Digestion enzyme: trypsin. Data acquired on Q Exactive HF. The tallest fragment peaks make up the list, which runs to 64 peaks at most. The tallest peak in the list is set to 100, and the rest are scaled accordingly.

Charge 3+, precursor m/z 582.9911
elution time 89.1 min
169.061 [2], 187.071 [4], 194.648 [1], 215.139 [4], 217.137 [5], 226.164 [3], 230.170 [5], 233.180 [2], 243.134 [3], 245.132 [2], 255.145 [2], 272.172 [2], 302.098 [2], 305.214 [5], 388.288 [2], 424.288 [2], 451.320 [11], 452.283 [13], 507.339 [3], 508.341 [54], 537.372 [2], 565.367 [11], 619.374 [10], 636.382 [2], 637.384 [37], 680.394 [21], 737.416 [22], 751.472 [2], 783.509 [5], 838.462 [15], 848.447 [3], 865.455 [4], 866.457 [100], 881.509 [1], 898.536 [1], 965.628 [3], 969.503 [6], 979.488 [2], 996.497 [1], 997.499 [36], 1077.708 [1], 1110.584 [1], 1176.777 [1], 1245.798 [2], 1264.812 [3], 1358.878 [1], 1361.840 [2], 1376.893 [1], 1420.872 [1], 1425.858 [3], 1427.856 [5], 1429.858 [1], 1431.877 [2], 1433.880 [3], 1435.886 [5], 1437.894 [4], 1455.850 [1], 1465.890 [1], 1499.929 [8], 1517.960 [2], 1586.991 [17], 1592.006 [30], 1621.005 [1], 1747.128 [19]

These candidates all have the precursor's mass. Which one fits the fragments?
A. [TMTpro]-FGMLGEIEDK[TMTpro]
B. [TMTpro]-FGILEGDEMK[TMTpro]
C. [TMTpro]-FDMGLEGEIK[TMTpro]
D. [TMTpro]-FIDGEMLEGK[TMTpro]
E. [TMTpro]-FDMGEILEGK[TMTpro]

D
Ion types: b and y; matched: 3 for A, 3 for B, 4 for C, 12 for D and 7 for E.

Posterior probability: 99%
Peak labels: 866.457: b_5 | 508.341: y_2 | 637.384: y_3 | 997.499: b_6 | 737.416: b_4 | 680.394: b_3 | 838.462: a_5 | 452.283: b_1 | 565.367: b_2 | 451.320: y_1 | 619.374: y_3-H2O | 969.503: a_6 | 217.137: internal ML-CO | 305.214: whole tag | 187.071: internal GE | 215.139: internal LE-CO | 243.134: internal LE | 226.164: y_1++ | 848.447: b_5-H2O | 424.288: a_1 | 979.488: b_6-H2O | 302.098: internal DGE | 169.061: internal GE-H2O | 537.372: a_2 | 245.132: internal ML | 881.509: y_5 | 1110.584: b_7